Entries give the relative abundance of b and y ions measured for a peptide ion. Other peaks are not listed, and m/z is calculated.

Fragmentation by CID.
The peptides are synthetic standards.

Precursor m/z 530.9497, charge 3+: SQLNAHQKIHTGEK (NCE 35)
167.092 | 1 [y3++]
216.098 | 129 [b2]
276.155 | 10 [y2]
286.145 | 9 [y5++]
326.164 | 3 [b6++]
329.182 | 28 [b3]
333.177 | 10 [y3]
342.687 | 7 [y6++]
390.193 | 10 [b7++]
406.735 | 11 [y7++]
434.225 | 32 [y4]
443.225 | 13 [b4]
454.241 | 19 [b8++]
470.764 | 27 [y8++]
539.294 | 23 [y9++]
571.283 | 43 [y5]
574.812 | 41 [y10++]
579.312 | 29 [b10++]
629.836 | 11 [b11++]
631.834 | 144 [y11++]
651.321 | 23 [b6]
658.347 | 15 [b12++]
684.367 | 29 [y6]
688.376 | 999 [y12++]
722.868 | 83 [b13++]
752.405 | 8 [y13++]
779.379 | 8 [b7]
812.462 | 10 [y7]
907.474 | 6 [b8]
940.521 | 6 [y8]
1020.559 | 2 [b9]
1077.580 | 1 [y9]
1148.617 | 1 [y10]
1157.617 | 1 [b10]

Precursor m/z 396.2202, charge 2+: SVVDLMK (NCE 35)
147.113 | 8 [y1]
187.108 | 279 [b2]
253.636 | 1 [y4++]
278.153 | 7 [y2]
286.176 | 16 [b3]
303.170 | 5 [y5++]
352.704 | 4 [y6++]
391.237 | 4 [y3]
401.203 | 1 [b4]
506.264 | 46 [y4]
514.287 | 5 [b5]
605.333 | 999 [y5]
645.328 | 12 [b6]
704.401 | 3 [y6]

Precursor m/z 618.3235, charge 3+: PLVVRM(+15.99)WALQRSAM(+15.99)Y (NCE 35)
182.081 | 33 [y1]
211.144 | 62 [b2]
283.195 | 12 [b5++]
310.213 | 35 [b3]
322.147 | 3 [y5++]
329.117 | 35 [y2]
386.176 | 11 [y6++]
400.154 | 29 [y3]
409.281 | 14 [b4]
442.718 | 30 [y7++]
449.752 | 32 [b7++]
478.237 | 14 [y8++]
485.271 | 91 [b8++]
487.186 | 22 [y4]
565.382 | 21 [b5]
571.277 | 9 [y9++]
605.842 | 32 [b10++]
643.287 | 51 [y5]
683.892 | 49 [b11++]
712.417 | 22 [b6]
722.845 | 71 [y11++]
727.408 | 62 [b12++]
762.927 | 194 [b13++]
771.345 | 113 [y6]
772.379 | 286 [y12++]
821.913 | 999 [y13++]
836.445 | 613 [b14++]
878.455 | 205 [y14++]
884.429 | 130 [y7]
898.497 | 11 [b7]
955.467 | 31 [y8]
969.534 | 38 [b8]
1082.618 | 9 [b9]
1141.546 | 3 [y9]
1210.677 | 1 [b10]
1288.581 | 1 [y10]

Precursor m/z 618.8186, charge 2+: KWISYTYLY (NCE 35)
182.081 | 141 [y1]
258.152 | 3 [b4++]
295.165 | 336 [y2]
315.182 | 23 [b2]
390.208 | 10 [b6++]
428.266 | 267 [b3]
458.229 | 131 [y3]
471.740 | 121 [b7++]
515.298 | 144 [b4]
528.282 | 622 [b8++]
559.276 | 240 [y4]
678.361 | 337 [b5]
722.340 | 66 [y5]
779.409 | 151 [b6]
809.372 | 188 [y6]
922.456 | 31 [y7]
942.472 | 795 [b7]
1055.556 | 999 [b8]
1108.535 | 4 [y8]

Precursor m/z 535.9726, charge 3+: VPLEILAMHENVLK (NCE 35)
180.136 | 1 [y3++]
197.128 | 50 [b2]
260.197 | 23 [y2]
310.213 | 21 [b3]
359.265 | 2 [y3]
370.208 | 57 [y6++]
435.729 | 22 [y7++]
439.255 | 35 [b4]
471.247 | 120 [y8++]
473.308 | 27 [y4]
502.784 | 25 [b9++]
527.789 | 323 [y9++]
552.339 | 67 [b5]
567.305 | 45 [b10++]
584.331 | 180 [y10++]
602.351 | 49 [y5]
624.326 | 73 [b11++]
648.853 | 301 [y11++]
665.423 | 92 [b6]
673.860 | 56 [b12++]
705.395 | 999 [y12++]
730.403 | 27 [b13++]
736.460 | 22 [b7]
739.410 | 53 [y6]
753.921 | 901 [y13++]
867.501 | 15 [b8]
870.450 | 21 [y7]
941.487 | 19 [y8]
1004.560 | 1 [b9]
1054.571 | 8 [y9]
1133.602 | 1 [b10]
1167.655 | 2 [y10]
1247.645 | 8 [b11]
1296.698 | 1 [y11]
1346.714 | 8 [b12]

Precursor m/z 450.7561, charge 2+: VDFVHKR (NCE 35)
175.119 | 143 [y1]
215.103 | 53 [b2]
270.174 | 30 [y4++]
299.653 | 21 [b5++]
303.214 | 123 [y2]
343.708 | 999 [y5++]
362.171 | 128 [b3]
401.222 | 382 [y6++]
440.273 | 427 [y3]
461.239 | 19 [b4]
539.341 | 180 [y4]
598.298 | 71 [b5]
686.410 | 156 [y5]
726.393 | 99 [b6]
801.437 | 42 [y6]

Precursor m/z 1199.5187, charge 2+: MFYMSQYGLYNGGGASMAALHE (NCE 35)
398.203 | 61 [y3]
442.180 | 138 [b3]
469.241 | 31 [y4]
540.278 | 145 [y5]
573.220 | 53 [b4]
639.283 | 98 [y13++]
671.318 | 172 [y6]
724.335 | 42 [y15++]
758.350 | 377 [y7]
788.311 | 151 [b6]
829.387 | 204 [y8]
886.409 | 193 [y9]
913.412 | 195 [y18++]
943.430 | 226 [y10]
951.374 | 375 [b7]
978.933 | 162 [y19++]
1000.452 | 616 [y11]
1008.395 | 212 [b8]
1060.464 | 276 [y20++]
1114.495 | 999 [y12]
1121.479 | 461 [b9]
1125.992 | 320 [b21++]
1277.558 | 914 [y13]
1284.543 | 328 [b10]
1390.642 | 309 [y14]
1398.586 | 167 [b11]
1447.663 | 869 [y15]
1455.607 | 74 [b12]
1512.629 | 54 [b13]
1569.650 | 97 [b14]
1610.727 | 582 [y16]
1640.687 | 165 [b15]
1727.719 | 105 [b16]
1738.785 | 78 [y17]
1825.817 | 202 [y18]
1858.760 | 69 [b17]
1929.797 | 60 [b18]
1956.858 | 32 [y19]

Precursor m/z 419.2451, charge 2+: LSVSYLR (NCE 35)
175.119 | 70 [y1]
201.123 | 359 [b2]
288.203 | 106 [y2]
300.192 | 36 [b3]
319.187 | 116 [y5++]
362.703 | 725 [y6++]
387.224 | 66 [b4]
451.266 | 180 [y3]
538.298 | 681 [y4]
550.287 | 26 [b5]
637.367 | 999 [y5]
663.371 | 40 [b6]
724.399 | 251 [y6]

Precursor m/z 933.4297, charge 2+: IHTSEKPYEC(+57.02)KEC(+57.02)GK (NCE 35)
352.198 | 78 [b3]
364.165 | 79 [y3]
439.230 | 13 [b4]
493.208 | 65 [y4]
543.267 | 5 [b9++]
568.273 | 161 [b5]
621.302 | 23 [y5]
687.330 | 11 [b11++]
696.367 | 214 [b6]
714.318 | 7 [y11++]
751.851 | 29 [b12++]
781.333 | 166 [y6]
793.420 | 17 [b7]
808.358 | 382 [y13++]
831.866 | 36 [b13++]
860.377 | 104 [b14++]
876.888 | 161 [y14++]
910.376 | 43 [y7]
956.484 | 33 [b8]
1073.439 | 26 [y8]
1085.526 | 126 [b9]
1170.492 | 999 [y9]
1245.557 | 46 [b10]
1298.587 | 234 [y10]
1373.652 | 98 [b11]
1427.629 | 66 [y11]
1502.694 | 72 [b12]
1514.661 | 189 [y12]
1615.709 | 132 [y13]
1662.725 | 12 [b13]

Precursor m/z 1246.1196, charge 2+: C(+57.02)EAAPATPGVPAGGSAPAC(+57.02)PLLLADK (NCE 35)
361.118 | 8 [b3]
432.155 | 26 [b4]
446.261 | 12 [y4]
529.208 | 6 [b5]
559.345 | 24 [y5]
600.245 | 18 [b6]
672.429 | 6 [y6]
685.361 | 32 [y14++]
701.292 | 87 [b7]
720.879 | 6 [y15++]
769.406 | 86 [y16++]
769.482 | 86 [y7]
798.345 | 25 [b8]
847.451 | 16 [y18++]
855.367 | 13 [b9]
895.977 | 58 [y19++]
929.512 | 39 [y8]
946.501 | 39 [y20++]
954.435 | 288 [b10]
982.019 | 15 [y21++]
1030.546 | 620 [y22++]
1051.488 | 11 [b11]
1097.602 | 258 [y10]
1101.583 | 18 [y24++]
1122.525 | 63 [b12]
1166.104 | 17 [y25++]
1168.639 | 46 [y11]
1179.546 | 48 [b13]
1255.672 | 17 [y12]
1312.693 | 46 [y13]
1323.600 | 22 [b15]
1369.714 | 130 [y14]
1394.637 | 112 [b16]
1440.752 | 14 [y15]
1491.690 | 1 [b17]
1537.804 | 999 [y16]
1562.727 | 30 [b18]
1636.873 | 12 [y17]
1693.894 | 48 [y18]
1722.757 | 52 [b19]
1790.947 | 554 [y19]
1819.810 | 8 [b20]
1891.995 | 79 [y20]
1932.894 | 22 [b21]
1963.032 | 5 [y21]